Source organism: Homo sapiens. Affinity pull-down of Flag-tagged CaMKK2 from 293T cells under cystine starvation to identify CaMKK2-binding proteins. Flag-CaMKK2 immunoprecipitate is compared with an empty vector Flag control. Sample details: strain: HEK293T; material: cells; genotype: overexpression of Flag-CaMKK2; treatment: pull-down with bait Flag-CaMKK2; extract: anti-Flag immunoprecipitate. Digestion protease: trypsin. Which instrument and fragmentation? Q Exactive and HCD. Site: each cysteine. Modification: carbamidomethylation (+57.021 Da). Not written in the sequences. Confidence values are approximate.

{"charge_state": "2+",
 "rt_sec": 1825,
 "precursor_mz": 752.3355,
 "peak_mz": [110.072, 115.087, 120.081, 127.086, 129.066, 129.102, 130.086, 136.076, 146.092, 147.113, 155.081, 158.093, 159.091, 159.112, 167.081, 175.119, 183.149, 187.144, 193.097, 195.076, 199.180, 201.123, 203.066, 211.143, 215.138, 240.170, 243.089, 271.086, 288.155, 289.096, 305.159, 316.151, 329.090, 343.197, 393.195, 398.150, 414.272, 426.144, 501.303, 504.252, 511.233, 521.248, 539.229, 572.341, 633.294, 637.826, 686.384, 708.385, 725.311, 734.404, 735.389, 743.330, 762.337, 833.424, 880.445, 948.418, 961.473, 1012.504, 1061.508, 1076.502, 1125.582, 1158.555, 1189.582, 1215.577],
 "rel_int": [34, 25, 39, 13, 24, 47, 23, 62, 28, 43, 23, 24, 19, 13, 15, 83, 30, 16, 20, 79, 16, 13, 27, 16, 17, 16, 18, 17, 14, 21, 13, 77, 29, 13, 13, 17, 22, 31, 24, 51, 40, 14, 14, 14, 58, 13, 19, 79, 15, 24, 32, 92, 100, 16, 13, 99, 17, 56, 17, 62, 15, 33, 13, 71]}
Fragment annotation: {"175.119": "y1 +R", "504.252": "y6", "633.294": "y7 +E", "762.337": "y8 +E", "948.418": "y9 +W", "1061.508": "y10 +L", "1158.555": "y11 +P", "1215.577": "y12 +G", "289.096": "b2 +QC", "158.093": "y1-17", "271.086": "b2-18", "329.090": "b3-17", "426.144": "b4-17", "539.229": "b5-17", "725.311": "b6-17", "743.330": "parent-18^2", "159.091": "W immonium"}
ID: QCGPLWEEGGSGAR (0.99)
Precursor mass error: -0.5 ppm
Matched intensity: 38%
Cleavages seen: 8 of 13
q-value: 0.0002
Organism: Homo sapiens
Measured neutral mass: 1502.656 Da
Residues whose order the peaks leave open: Q1-C2, G9-A13
Another precursor seems to contribute: SDLIDQM[Oxidation]NASGPIK, charge 2, m/z 752.87; its peaks: y1 147.113, b2 203.066, b3 316.151, y4 414.272, y5 501.303, y6 572.341, y7 686.384, y8 833.424, y9 961.473, y10 1076.502, y11 1189.582